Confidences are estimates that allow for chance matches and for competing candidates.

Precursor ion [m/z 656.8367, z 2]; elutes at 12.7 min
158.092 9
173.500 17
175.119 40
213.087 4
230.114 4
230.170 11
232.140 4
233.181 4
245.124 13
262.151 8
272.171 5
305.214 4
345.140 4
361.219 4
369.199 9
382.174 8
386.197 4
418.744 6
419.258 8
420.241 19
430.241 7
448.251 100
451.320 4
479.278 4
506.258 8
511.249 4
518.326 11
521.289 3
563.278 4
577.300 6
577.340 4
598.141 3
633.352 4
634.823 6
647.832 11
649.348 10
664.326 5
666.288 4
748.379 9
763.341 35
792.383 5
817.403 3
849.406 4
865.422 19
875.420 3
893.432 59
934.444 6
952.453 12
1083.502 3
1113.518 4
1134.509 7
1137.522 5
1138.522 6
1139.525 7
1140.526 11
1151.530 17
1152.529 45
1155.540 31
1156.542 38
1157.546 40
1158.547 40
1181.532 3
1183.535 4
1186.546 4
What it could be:
#1 [TMTpro]-DTQTDSVSR (0.99)
Mods: a TMTpro tag on the N-terminus
Chemical formula: C46[13C]7H90N14[15N]2O22
Explained intensity: 44%
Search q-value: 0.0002
From protein: Protein phosphatase 1 regulatory subunit 12A (Ppp1r12a, Q10728)
Location: 883-891
Peaks accounted for: 158.092 is y1-17, 175.119 is y1, 230.114 is int TQ, 245.124 is y2-17, 262.151 is y2, 305.214 is tag ion, 345.140 is int QTD, 361.219 is y3, 420.241 is b1, 430.241 is y4-18, 448.251 is y4, 521.289 is b2, 563.278 is y5, 647.832 is parent-18^2+, 649.348 is b3, 664.326 is y6, 792.383 is y7, 865.422 is b5, 875.420 is y8-18, 893.432 is y8, 934.444 is b6-18, 952.453 is b6

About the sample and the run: The sample derives from Rattus norvegicus. The sample: material: whole brain. Protease for the digest: trypsin. The mass spectrometer used was Orbitrap Fusion, with HCD as the fragmentation method.